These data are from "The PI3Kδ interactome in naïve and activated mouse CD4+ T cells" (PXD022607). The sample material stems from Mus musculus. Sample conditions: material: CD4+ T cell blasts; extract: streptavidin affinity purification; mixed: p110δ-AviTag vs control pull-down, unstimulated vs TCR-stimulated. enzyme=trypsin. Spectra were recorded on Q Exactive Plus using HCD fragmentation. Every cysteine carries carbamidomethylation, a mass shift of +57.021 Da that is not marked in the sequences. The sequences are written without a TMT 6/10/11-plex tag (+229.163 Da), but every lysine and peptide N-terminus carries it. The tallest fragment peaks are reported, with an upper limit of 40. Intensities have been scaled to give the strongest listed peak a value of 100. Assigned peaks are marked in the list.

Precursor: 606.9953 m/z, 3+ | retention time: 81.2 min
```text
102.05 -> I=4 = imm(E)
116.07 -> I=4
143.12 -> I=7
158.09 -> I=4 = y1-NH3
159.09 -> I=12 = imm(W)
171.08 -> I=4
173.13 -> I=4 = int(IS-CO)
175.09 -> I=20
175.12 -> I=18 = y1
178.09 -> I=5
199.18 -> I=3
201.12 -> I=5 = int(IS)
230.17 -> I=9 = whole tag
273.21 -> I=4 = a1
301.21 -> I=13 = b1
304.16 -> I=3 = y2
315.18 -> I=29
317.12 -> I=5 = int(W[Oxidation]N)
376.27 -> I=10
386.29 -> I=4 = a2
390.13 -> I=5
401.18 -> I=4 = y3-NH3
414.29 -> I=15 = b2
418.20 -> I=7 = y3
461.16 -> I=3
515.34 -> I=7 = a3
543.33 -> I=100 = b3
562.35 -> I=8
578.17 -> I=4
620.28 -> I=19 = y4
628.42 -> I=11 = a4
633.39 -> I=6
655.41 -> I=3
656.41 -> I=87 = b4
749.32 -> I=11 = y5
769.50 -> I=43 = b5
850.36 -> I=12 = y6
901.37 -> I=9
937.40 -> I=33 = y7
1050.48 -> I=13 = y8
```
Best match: AIEILISTEW[Oxidation]NER
Est. probability: 90%
Lower-ranked matches: -
Elemental formula: C78[13C]4H132N19[15N]O26
Calculated mass: 1817.9726 Da
Precursor mass error: -4.7 ppm
Share of listed intensity explained: 79%
Cleavages seen: 12 of 12
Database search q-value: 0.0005
Species: Mus musculus
Precursor neutral mass: 1817.964 Da
Residues whose order the peaks leave open: none